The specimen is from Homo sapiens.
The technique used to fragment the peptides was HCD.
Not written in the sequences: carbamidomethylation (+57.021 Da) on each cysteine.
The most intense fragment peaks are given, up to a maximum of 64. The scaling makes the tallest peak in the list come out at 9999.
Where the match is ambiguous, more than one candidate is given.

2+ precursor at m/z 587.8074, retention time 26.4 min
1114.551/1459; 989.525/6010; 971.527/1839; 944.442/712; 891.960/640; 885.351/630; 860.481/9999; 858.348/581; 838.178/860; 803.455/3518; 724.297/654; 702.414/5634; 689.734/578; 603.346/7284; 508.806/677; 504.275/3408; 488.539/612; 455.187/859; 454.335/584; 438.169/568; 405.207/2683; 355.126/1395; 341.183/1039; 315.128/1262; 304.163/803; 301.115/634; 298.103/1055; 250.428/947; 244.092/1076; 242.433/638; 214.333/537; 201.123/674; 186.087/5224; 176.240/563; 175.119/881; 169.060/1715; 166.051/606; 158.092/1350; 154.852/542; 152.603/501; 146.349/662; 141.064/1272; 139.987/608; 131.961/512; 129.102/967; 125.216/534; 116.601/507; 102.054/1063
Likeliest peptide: ANEGTVVVTER (0.99)
Chemical formula: C48H83N15O19 | Calculated monoisotopic mass: 1173.5990 Da | Protein match: Desmoglein-2 (DSG2, Q14126) | Protein positions: 980-990 | Protein's organism: Homo sapiens | Residues whose order the peaks leave open: A1-N2
Peaks accounted for:
860.481  y8
603.346  y5
989.525  y9
702.414  y6
186.087  b2
803.455  y7
504.275  y4
405.207  y3
971.527  y9-H2O
169.060  b2-NH3
355.126  b4-NH3
158.092  a2
315.128  b3
244.092  internal NE
102.054  immonium E
298.103  b3-NH3
175.119  y1
455.187  b5-H2O
304.163  y2
201.123  internal TV
301.115  internal NEG